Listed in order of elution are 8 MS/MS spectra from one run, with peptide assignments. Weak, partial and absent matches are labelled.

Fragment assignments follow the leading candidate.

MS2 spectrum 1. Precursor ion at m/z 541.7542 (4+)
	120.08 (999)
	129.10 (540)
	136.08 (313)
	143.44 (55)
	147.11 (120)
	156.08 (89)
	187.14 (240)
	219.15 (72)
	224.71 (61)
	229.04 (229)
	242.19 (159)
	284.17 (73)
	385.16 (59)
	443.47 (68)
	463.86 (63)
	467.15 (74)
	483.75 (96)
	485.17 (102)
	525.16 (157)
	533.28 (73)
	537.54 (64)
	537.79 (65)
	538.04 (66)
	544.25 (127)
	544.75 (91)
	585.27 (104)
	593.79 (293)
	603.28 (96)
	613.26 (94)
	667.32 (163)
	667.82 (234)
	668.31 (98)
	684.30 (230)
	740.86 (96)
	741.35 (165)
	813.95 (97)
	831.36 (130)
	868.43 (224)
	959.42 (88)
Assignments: immonium F at 120.08, y1-18 at 129.10, immonium Y at 136.08, y1 at 147.11, y2 at 284.17, internal M[+15.9949]SSY at 485.17, y8^2 at 544.25, y9-17^2 at 585.27, y9^2 at 593.79, b10^2 at 603.28, b5 at 613.26, y10^2 at 667.32, y10^2 isotope at 667.82, b6 at 684.30, y11^2 at 740.86, b7 at 831.36, y7 at 959.42
Best hit: KM[+15.9949]SSYAFFVQTC[+57.0215]REEHK
Match probability: 0.99
Not ruled out: none found
PTMs: oxidation on M2 and carbamidomethylation on C12
Molecular formula: C94H142N26O29S2
Backbone bonds with an ion: 8 of 16

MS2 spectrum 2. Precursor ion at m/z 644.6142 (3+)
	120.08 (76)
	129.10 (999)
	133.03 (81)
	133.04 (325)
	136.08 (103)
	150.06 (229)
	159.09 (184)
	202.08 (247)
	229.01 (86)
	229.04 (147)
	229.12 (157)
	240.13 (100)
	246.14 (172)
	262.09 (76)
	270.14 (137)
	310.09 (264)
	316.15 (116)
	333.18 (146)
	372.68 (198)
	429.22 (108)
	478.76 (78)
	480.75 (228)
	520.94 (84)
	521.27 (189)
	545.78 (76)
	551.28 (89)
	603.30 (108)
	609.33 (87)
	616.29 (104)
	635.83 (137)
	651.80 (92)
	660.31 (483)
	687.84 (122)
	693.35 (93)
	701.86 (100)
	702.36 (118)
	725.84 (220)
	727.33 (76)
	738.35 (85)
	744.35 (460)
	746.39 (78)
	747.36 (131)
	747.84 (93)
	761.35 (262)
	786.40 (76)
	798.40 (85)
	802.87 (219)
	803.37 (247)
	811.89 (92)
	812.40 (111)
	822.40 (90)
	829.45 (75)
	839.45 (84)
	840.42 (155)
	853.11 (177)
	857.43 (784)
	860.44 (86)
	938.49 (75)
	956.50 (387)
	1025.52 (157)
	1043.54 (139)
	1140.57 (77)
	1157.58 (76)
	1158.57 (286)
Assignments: immonium C(cam) at 133.04, immonium Y at 136.08, y1 at 150.06, y2 at 310.09, b11-17^2 at 651.80, b11^2 at 660.31, b12^2 at 725.84, b13^2 at 761.35, b14-18^2 at 802.87, b14-17^2 at 803.37
Best hit: KLAEQAERYDDMATC[+57.0215]M
Match probability: 0.90
Not ruled out: none found
PTMs: carbamidomethylation on C15
Molecular formula: C78H126N22O29S3
Backbone bonds with an ion: 5 of 15
Apparently also in the isolation window: KQETEQLVSNL (2+, m/z 644.84): y2 at 246.14, y3 at 333.18, b5 at 616.29, b6 at 744.35, b7 at 857.43, b9 at 1043.54, b10 at 1157.58

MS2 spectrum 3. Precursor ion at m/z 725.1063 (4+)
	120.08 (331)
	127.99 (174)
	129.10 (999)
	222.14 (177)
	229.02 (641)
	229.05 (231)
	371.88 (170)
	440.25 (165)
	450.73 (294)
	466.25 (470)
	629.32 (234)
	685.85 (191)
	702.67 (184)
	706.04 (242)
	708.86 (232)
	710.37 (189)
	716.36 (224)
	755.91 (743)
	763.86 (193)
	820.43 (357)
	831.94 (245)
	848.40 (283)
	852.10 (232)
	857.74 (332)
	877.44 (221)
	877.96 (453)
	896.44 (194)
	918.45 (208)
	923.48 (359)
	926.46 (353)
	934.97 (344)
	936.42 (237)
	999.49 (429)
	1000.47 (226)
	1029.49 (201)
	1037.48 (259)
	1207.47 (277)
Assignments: b7^2 at 450.73, y14^2 at 755.91, y15^2 at 820.43, y16^2 at 877.44, y17-17^2 at 926.46, y17^2 at 934.97, y18^2 at 999.49, b8 at 1029.49
Best hit: KRLDEEEEDNEGGEWERVRGGVPLV
Match probability: 0.60
Not ruled out: none found

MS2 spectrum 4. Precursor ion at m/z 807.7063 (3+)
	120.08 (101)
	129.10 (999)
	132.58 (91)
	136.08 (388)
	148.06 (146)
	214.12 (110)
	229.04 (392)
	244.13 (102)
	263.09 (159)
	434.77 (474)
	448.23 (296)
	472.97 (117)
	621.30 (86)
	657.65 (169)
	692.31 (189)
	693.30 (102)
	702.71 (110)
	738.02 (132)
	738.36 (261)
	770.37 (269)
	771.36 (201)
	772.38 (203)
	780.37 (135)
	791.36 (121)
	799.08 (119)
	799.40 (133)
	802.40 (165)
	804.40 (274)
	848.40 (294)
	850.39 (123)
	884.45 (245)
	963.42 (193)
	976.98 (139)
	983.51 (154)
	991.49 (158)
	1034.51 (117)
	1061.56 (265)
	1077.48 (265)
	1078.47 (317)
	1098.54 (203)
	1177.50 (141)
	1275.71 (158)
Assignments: b2 at 244.13, y3 at 448.23, y5 at 692.31, b7 at 771.36, y7 at 848.40, b8 at 884.45, y8 at 963.42, b9 at 983.51, y9 at 1077.48, b10 at 1098.54
Best hit: KDQQEAALVDM[+15.9949]VNDGVEDLRC[+57.0215]
Match probability: 0.99
Not ruled out: none found
PTMs: oxidation on M11 and carbamidomethylation on C21
Molecular formula: C97H161N29O39S2
Backbone bonds with an ion: 10 of 20

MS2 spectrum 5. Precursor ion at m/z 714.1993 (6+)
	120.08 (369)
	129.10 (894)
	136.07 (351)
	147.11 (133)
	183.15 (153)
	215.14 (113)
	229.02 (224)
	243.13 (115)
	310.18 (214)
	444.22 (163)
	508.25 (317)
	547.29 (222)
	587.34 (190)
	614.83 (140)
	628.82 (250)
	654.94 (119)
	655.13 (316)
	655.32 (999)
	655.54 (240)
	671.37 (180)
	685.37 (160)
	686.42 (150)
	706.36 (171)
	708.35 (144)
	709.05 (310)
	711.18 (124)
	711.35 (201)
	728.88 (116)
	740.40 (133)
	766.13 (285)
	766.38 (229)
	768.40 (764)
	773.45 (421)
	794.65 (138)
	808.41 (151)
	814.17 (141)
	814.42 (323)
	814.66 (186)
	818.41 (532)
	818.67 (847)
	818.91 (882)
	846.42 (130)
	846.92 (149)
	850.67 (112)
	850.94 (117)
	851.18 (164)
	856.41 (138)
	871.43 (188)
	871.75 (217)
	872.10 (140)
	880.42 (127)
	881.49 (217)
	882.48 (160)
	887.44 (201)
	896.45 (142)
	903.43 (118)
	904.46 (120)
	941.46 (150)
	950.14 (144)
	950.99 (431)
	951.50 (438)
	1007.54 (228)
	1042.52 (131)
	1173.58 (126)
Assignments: immonium F at 120.08, y1-18 at 129.10, immonium Y at 136.07, y1 at 147.11, a2 at 215.14, b2 at 243.13, y2 at 310.18, b4 at 508.25, b5 at 655.32, precursor-18^6 at 711.18, precursor-17^6 at 711.35, b6 at 768.40, b7 at 881.49
Best hit: [+42.0106]-SLHQFLLEPITC[+57.0215]HAWNRDRTQIALSPNNHEVHIYK
Match probability: 0.60
Not ruled out: none found

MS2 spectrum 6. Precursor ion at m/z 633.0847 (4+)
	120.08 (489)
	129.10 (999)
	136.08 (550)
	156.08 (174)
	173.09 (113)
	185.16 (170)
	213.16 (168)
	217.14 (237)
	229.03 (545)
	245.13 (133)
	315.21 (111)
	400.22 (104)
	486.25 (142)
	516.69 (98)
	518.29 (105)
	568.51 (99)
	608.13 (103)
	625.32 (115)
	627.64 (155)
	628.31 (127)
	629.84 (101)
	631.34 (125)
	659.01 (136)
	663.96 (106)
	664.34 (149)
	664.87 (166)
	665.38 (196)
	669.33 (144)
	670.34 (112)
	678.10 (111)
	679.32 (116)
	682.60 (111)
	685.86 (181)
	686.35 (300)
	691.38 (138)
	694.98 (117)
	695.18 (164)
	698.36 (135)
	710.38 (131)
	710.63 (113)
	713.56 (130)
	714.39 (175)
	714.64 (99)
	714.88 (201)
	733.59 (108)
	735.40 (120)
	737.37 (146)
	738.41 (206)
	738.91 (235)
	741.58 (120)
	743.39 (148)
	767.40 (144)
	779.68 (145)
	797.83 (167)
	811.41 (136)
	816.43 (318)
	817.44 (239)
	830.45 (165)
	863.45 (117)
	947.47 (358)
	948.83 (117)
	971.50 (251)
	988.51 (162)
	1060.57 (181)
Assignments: immonium Y at 136.08, internal TALN at 400.22, y9^2 at 486.25, y13^2 at 685.86, y13^2 isotope at 686.35, b13-17^2 at 714.39, b13-17^2 isotope at 714.88, y14^2 at 735.40, y7 at 737.37, b7 at 816.43, b8 at 947.47, y9 at 971.50, b9 at 1060.57
Best hit: KLMNESLMLVTALNPHIGYDKAA
Match probability: 0.90
Not ruled out: none found
PTMs: none
Molecular formula: C112H185N29O33S2
Backbone bonds with an ion: 6 of 22

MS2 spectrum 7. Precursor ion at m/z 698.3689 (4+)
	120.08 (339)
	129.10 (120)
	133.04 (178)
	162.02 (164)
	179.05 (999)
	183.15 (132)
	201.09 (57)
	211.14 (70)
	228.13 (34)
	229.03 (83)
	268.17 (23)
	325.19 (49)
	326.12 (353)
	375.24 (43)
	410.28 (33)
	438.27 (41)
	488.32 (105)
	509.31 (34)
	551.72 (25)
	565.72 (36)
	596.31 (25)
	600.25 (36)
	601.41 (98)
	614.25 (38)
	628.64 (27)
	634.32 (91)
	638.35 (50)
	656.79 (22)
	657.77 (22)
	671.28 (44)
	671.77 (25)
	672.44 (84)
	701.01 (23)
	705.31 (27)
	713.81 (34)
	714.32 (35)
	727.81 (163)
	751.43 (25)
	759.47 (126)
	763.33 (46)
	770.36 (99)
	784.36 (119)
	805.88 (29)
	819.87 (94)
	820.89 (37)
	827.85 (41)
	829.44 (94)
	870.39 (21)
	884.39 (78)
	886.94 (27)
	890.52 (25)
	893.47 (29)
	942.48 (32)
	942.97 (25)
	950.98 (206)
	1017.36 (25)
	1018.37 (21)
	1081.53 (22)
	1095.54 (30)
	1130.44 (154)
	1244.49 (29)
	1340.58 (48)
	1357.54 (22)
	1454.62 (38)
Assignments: b2-18^2 at 120.08, b8^3 at 325.19, y3 at 375.24, y4 at 488.32, y5 at 601.41, b16^3 at 634.32, y6 at 672.44, y7 at 759.47, b14^2 at 829.44, y8 at 890.52, b15^2 at 893.47, b16-17^2 at 942.48, b16^2 at 950.98, b19^2 at 1095.54
Best hit: KQAEFGRREIEIAEQDMSALISLR
Match probability: 0.90
Not ruled out: none found
PTMs: none
Molecular formula: C119H200N36O39S
Backbone bonds with an ion: 9 of 23

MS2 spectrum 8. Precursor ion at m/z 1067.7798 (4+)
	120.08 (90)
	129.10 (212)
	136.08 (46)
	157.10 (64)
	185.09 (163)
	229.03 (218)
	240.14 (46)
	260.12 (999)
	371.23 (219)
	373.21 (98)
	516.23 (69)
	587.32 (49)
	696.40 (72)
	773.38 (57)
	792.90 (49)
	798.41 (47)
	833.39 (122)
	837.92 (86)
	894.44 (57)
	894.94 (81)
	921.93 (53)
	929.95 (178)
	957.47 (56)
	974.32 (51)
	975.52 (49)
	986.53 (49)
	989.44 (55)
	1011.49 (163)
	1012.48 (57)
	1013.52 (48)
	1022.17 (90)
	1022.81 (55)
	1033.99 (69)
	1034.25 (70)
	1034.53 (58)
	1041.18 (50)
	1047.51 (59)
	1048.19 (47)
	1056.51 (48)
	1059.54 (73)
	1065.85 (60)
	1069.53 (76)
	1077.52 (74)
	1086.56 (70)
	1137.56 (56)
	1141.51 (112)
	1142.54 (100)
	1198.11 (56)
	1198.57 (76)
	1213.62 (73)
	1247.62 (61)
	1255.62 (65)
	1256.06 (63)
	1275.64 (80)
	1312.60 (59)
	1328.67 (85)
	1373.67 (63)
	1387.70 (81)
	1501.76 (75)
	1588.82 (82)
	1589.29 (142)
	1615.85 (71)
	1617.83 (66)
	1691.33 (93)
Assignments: immonium F at 120.08, immonium Y at 136.08, b2-18 at 240.14, y3 at 260.12, b3 at 371.23, y4 at 373.21, internal C[+57.0215]QLN at 516.23, b6 at 696.40, b13^2 at 773.38, b15^2 at 894.44, b15^2 isotope at 894.94, b16^2 at 929.95, b17^2 at 1011.49, b28^3 at 1059.54, b19^2 at 1141.51, b28^2 at 1588.82
Best hit: KEIPLDKEMQDAFQNAYMELGGLGERVLGFC[+57.0215]QLNLPSG
Match probability: 0.90
Not ruled out: none found
PTMs: carbamidomethylation on C31
Molecular formula: C187H295N49O59S3
Backbone bonds with an ion: 10 of 37

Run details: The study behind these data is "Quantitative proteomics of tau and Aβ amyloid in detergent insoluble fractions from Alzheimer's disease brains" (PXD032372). Species sampled: Homo sapiens. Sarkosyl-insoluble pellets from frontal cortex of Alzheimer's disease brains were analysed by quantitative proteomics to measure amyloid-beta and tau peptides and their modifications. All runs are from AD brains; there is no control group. Recorded for this sample: material: frontal cortex; clinical group: Alzheimer's disease. The peptides come from proteins digested with Lys-N. The peptide ions were fragmented by HCD; the mass spectrometer was Orbitrap Eclipse.